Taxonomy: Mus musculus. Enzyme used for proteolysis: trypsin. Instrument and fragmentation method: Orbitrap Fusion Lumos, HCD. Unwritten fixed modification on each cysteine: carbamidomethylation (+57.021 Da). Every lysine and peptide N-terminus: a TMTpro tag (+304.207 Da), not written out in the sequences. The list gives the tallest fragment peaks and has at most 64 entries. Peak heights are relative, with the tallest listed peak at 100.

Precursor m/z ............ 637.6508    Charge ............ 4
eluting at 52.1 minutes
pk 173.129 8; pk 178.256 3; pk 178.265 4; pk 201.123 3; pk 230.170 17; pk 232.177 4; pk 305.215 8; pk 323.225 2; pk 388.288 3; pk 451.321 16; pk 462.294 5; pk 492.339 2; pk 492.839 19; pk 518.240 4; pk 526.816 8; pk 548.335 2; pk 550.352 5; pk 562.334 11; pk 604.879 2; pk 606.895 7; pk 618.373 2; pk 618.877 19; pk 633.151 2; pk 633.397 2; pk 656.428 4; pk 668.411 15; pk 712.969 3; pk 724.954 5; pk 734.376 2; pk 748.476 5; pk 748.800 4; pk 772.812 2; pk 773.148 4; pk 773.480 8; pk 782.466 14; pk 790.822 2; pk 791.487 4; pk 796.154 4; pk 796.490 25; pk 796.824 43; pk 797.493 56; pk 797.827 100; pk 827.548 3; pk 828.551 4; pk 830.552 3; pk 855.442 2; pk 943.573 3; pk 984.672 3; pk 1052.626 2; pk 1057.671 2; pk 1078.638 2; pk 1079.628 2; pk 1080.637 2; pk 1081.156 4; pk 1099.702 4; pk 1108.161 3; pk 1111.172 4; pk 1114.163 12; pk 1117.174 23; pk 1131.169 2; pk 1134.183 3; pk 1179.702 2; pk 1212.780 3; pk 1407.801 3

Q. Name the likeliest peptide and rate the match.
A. GKEEALVLDTKK
Confidence in the match: confident

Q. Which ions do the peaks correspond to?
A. 451.321 -> y1+ +K | 984.672 -> y3+ +TK | 492.839 -> y3++ | 1099.702 -> y4+ +D | 550.352 -> y4++ | 1212.780 -> y5+ +L | 606.895 -> y5++ | 656.428 -> y6++ +V | 712.969 -> y7++ +L | 462.294 -> b3++ +GKE | 1052.626 -> b4+ +E | 526.816 -> b4++ | 562.334 -> b5++ +A | 618.877 -> b6++ +L | 668.411 -> b7++ +V | 724.954 -> b8++ +L | 782.466 -> b9++ +D | 633.151 -> p-H2O++++ | 633.397 -> p-NH3++++ | 305.215 -> whole tag

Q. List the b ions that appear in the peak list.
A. b3, b4, b5, b6, b7, b8 and b9.

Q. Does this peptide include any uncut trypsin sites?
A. Yes, 2: after K2 and K11.

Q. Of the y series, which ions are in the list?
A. y1, y3, y4, y5, y6 and y7.

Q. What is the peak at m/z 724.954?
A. It is b8++ at m/z 724.954: the first 8 residues (GKEEALVL), charge 2+.